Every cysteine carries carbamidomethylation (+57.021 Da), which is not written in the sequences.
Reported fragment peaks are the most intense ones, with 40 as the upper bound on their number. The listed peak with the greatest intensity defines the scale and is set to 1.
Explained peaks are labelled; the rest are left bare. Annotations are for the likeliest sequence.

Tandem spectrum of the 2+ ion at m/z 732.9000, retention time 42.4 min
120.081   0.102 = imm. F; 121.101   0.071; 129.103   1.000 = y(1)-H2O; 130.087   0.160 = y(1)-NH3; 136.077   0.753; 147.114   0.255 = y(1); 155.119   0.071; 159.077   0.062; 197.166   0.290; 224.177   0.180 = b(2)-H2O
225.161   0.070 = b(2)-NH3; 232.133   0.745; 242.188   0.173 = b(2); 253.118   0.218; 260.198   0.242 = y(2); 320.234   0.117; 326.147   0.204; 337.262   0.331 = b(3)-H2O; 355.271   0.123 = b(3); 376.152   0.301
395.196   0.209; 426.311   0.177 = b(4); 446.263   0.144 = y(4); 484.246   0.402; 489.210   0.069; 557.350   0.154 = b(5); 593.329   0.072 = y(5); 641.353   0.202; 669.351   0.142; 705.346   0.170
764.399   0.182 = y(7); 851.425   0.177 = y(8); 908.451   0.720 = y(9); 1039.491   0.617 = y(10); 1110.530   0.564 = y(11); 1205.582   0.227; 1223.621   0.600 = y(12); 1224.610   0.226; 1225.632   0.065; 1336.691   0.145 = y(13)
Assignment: KLLAMGSGNFGEIK (prob. 99%)
Modifications: none
Chemical formula: C65H109N17O19S
Intensity explained: 58%
Bond coverage: 11 of 13
Taxon: Homo sapiens
Order taken from the database: G8-N9, G11-E12

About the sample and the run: Organism: Homo sapiens. The technique used to fragment the peptides was HCD.